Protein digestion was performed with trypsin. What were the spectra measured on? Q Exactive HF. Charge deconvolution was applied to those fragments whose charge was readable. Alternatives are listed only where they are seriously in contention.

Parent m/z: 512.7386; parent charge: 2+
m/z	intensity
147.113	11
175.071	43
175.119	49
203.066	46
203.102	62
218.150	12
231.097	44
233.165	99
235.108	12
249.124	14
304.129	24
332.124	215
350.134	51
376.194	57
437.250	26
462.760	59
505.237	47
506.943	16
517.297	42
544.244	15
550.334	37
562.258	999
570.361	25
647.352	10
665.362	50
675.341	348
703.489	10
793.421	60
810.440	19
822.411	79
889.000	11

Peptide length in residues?
Length: 9 residues.

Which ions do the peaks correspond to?
ion	m/z
y1+ +R	175.119
y3+ +NS	376.194
y4+ +E	505.237
y5+ +G	562.258
y6+ +I	675.341
y7+ +F	822.411
b2+ +DS	203.066
b3+ +F	350.134
y5-H2O+	544.244
b3-H2O+	332.124
a2+	175.071
int(SF)	235.108

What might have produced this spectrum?
DSFIGENSR
Match probability: 0.99